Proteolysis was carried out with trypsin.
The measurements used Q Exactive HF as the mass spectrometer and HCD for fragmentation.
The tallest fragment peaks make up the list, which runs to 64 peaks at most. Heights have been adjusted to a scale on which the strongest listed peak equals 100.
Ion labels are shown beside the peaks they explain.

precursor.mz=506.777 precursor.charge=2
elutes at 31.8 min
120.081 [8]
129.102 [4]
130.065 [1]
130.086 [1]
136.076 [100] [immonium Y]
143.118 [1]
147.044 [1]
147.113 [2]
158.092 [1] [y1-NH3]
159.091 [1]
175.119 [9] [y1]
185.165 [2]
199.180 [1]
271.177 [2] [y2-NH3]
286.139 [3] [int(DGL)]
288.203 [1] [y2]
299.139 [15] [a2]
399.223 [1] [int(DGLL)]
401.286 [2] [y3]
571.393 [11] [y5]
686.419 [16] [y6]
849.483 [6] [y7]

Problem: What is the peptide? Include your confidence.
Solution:
1. YYDGLLLR | 99%